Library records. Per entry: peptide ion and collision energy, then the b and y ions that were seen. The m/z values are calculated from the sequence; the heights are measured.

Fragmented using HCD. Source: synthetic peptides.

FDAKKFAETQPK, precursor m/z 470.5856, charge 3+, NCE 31
147.113, 16 <y1>
244.166, 58 <y2>
263.103, 35 <b2>
295.668, 1 <b5²⁺>
334.140, 2 <b3>
369.203, 4 <b6²⁺>
372.224, 3 <y3>
404.721, 3 <b7²⁺>
410.714, 2 <y7²⁺>
462.235, 1 <b4>
469.243, 2 <b8²⁺>
473.272, 22 <y4>
474.761, 19 <y8²⁺>
538.809, 19 <y9²⁺>
574.327, 64 <y10²⁺>
583.796, 5 <b10²⁺>
590.330, 10 <b5>
602.314, 21 <y5>
631.841, 100 <y11²⁺>
673.352, 30 <y6>
737.398, 1 <b6>
808.435, 1 <b7>
820.420, 33 <y7>
948.515, 18 <y8>

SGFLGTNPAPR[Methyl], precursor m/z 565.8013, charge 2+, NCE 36
145.061, 3 <b2>
189.135, 6 <y1>
286.187, 10 <y2>
292.129, 45 <b3>
357.224, 3 <y3>
405.213, 1 <b4>
454.277, 65 <y4>
462.235, 1 <b5>
568.320, 21 <y5>
669.368, 21 <y6>
726.389, 100 <y7>
839.473, 29 <y8>
986.542, 1 <y9>

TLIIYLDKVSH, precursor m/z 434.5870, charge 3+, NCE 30
156.077, 33 <y1>
215.139, 52 <b2>
243.109, 27 <y2>
293.153, 3 <y5²⁺>
328.223, 3 <b3>
342.177, 12 <y3>
349.695, 7 <y6²⁺>
431.227, 69 <y7²⁺>
470.272, 16 <y4>
487.769, 43 <y8²⁺>
544.311, 23 <y9²⁺>
585.299, 41 <y5>
600.853, 3 <y10²⁺>
698.383, 56 <y6>
861.446, 100 <y7>
974.531, 13 <y8>

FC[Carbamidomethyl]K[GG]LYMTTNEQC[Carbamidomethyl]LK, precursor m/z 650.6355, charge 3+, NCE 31
147.113, 23 <y1>
260.197, 11 <y2>
308.106, 28 <b2>
396.189, 3 <y6²⁺>
420.228, 35 <y3>
479.220, 17 <b6²⁺>
497.237, 6 <y8²⁺>
529.744, 5 <b7²⁺>
548.286, 36 <y4>
550.244, 16 <b3>
562.757, 4 <y9²⁺>
644.289, 3 <y10²⁺>
663.328, 24 <b4>
677.329, 45 <y5>
791.372, 100 <y6>
821.900, 7 <y12²⁺>
826.392, 44 <b5>
892.419, 87 <y7>
957.432, 28 <b6>
993.467, 79 <y8>
1058.480, 3 <b7>
1124.507, 27 <y9>
1159.527, 3 <b8>
1287.571, 10 <y10>
1400.655, 3 <y11>

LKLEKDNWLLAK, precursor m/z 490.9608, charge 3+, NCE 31
147.113, 58 <y1>
218.150, 77 <y2>
222.663, 2 <y4²⁺>
242.186, 42 <b2>
315.702, 6 <y5²⁺>
331.234, 79 <y3>
355.270, 14 <b3>
364.221, 4 <b6²⁺>
421.243, 7 <b7²⁺>
444.318, 81 <y4>
484.313, 18 <b4>
494.285, 21 <y8²⁺>
514.282, 8 <b8²⁺>
570.824, 7 <b9²⁺>
612.408, 4 <b5>
615.348, 33 <y10²⁺>
630.397, 49 <y5>
679.396, 100 <y11²⁺>
727.435, 8 <b6>
841.478, 18 <b7>
987.562, 13 <y8>
1027.557, 12 <b8>
1116.605, 7 <y9>
1140.641, 11 <b9>

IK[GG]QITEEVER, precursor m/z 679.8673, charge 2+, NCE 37
175.119, 21 <y1>
304.162, 6 <y2>
356.229, 6 <b2>
403.230, 12 <y3>
484.288, 16 <b3>
532.273, 16 <y4>
623.325, 5 <y9²⁺>
661.315, 14 <y5>
762.363, 58 <y6>
875.447, 68 <y7>
1003.505, 100 <y8>
1245.643, 9 <y9>

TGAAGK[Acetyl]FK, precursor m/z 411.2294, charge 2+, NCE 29
147.113, 6 <y1>
159.076, 100 <b2>
230.114, 40 <b3>
294.181, 30 <y2>
296.676, 6 <y5²⁺>
301.151, 3 <b4>
332.195, 2 <y6²⁺>
464.287, 9 <y3>
521.308, 69 <y4>
592.345, 99 <y5>
663.382, 66 <y6>
720.404, 67 <y7>

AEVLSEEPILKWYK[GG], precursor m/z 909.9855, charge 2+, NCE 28
201.087, 44 <b2>
261.156, 48 <y1>
300.155, 75 <b3>
413.239, 16 <b4>
424.219, 32 <y2>
500.271, 8 <b5>
531.311, 3 <y7²⁺>
610.298, 22 <y3>
629.314, 9 <b6>
703.869, 3 <y10²⁺>
738.393, 30 <y4>
758.357, 17 <b7>
760.411, 4 <y11²⁺>
809.946, 3 <y12²⁺>
851.477, 17 <y5>
855.409, 3 <b8>
964.561, 3 <y6>
968.494, 6 <b9>
1061.614, 100 <y7>
1081.578, 5 <b10>
1190.657, 17 <y8>
1209.672, 2 <b11>
1319.699, 13 <y9>
1395.752, 9 <b12>
1406.731, 30 <y10>
1519.816, 7 <y11>
1558.815, 7 <b13>

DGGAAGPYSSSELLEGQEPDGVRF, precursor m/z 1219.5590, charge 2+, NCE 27
230.077, 10 <b3>
301.114, 14 <b4>
322.187, 23 <y2>
372.151, 10 <b5>
421.256, 4 <y3>
429.173, 16 <b6>
478.277, 32 <y4>
526.226, 3 <b7>
593.304, 4 <y5>
689.289, 13 <b8>
690.357, 100 <y6>
776.321, 12 <b9>
819.400, 40 <y7>
863.353, 6 <b10>
947.458, 8 <y8>
950.385, 2 <b11>
1004.480, 81 <y9>
1005.476, 49 <y18²⁺>
1033.987, 35 <y19²⁺>
1069.505, 12 <y20²⁺>
1079.428, 7 <b12>
1133.522, 54 <y10>
1137.019, 3 <b23²⁺>
1192.512, 15 <b13>
1246.606, 32 <y11>
1305.596, 6 <b14>
1359.690, 15 <y12>
1434.638, 4 <b15>
1488.733, 4 <y13>
1575.765, 4 <y14>
1662.797, 2 <y15>

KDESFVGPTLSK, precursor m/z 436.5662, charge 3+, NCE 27
147.113, 4 <y1>
234.145, 10 <y2>
244.129, 7 <b2>
273.168, 25 <y5²⁺>
301.679, 10 <y6²⁺>
347.229, 10 <y3>
353.674, 1 <b6²⁺>
373.172, 3 <b3>
448.277, 16 <y4>
460.204, 13 <b4>
545.329, 31 <y5>
602.351, 100 <y6>
607.272, 97 <b5>
701.419, 12 <y7>
706.341, 7 <b6>
763.362, 4 <b7>

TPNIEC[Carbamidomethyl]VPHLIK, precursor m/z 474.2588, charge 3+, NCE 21
147.113, 13 <y1>
199.108, 23 <b2>
260.197, 5 <y2>
304.200, 32 <y5²⁺>
313.151, 5 <b3>
373.281, 7 <y3>
426.235, 12 <b4>
433.749, 10 <y7²⁺>
498.271, 23 <y8²⁺>
510.340, 8 <y4>
524.748, 12 <b9²⁺>
554.813, 17 <y9²⁺>
581.290, 20 <b10²⁺>
607.393, 100 <y5>
611.834, 48 <y10²⁺>
637.832, 23 <b11²⁺>
660.361, 30 <y11²⁺>
706.461, 7 <y6>
715.308, 35 <b6>
814.376, 7 <b7>
866.492, 10 <y7>
995.534, 17 <y8>

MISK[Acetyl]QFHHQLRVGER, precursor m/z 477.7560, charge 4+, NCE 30
175.119, 4 <y1>
245.132, 4 <b2>
429.251, 4 <y7²⁺>
469.585, 1 <y11³⁺>
497.781, 14 <y8²⁺>
526.287, 12 <y12³⁺>
555.297, 100 <y13³⁺>
566.310, 15 <y9²⁺>
592.992, 28 <y14³⁺>
639.844, 18 <y10²⁺>
703.874, 25 <y11²⁺>
788.926, 4 <y12²⁺>
832.442, 5 <y13²⁺>

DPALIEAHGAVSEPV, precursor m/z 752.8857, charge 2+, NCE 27
118.086, 2 <y1>
213.087, 3 <b2>
215.139, 100 <y2>
284.124, 13 <b3>
344.182, 2 <y3>
397.208, 9 <b4>
431.214, 1 <y4>
488.248, 2 <b10²⁺>
510.292, 3 <b5>
537.783, 2 <b11²⁺>
581.299, 3 <b12²⁺>
639.335, 2 <b6>
710.372, 2 <b7>
847.431, 3 <b8>
866.437, 1 <y9>
904.452, 2 <b9>
975.489, 8 <b10>
995.479, 3 <y10>
1074.558, 13 <b11>
1108.563, 5 <y11>
1161.590, 4 <b12>
1221.647, 2 <y12>
1290.632, 27 <b13>

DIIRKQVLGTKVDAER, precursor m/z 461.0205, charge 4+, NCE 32
175.119, 13 <y1>
229.118, 11 <b2>
295.151, 3 <y5²⁺>
304.162, 3 <y2>
359.198, 9 <y6²⁺>
375.199, 29 <y3>
377.732, 8 <b6²⁺>
409.722, 5 <y7²⁺>
427.266, 3 <b7²⁺>
438.233, 25 <y8²⁺>
451.286, 2 <b12³⁺>
483.808, 1 <b8²⁺>
490.226, 56 <y4>
494.775, 29 <y9²⁺>
498.303, 3 <b4>
500.627, 12 <y13³⁺>
538.321, 100 <y14³⁺>
544.309, 10 <y10²⁺>
576.016, 3 <y15³⁺>
589.294, 42 <y5>
626.398, 14 <b5>
626.890, 6 <b11²⁺>
672.386, 2 <y12²⁺>
717.389, 9 <y6>
754.457, 4 <b6>
818.437, 3 <y7>
853.525, 2 <b7>
875.458, 12 <y8>
966.609, 1 <b8>
988.542, 2 <y9>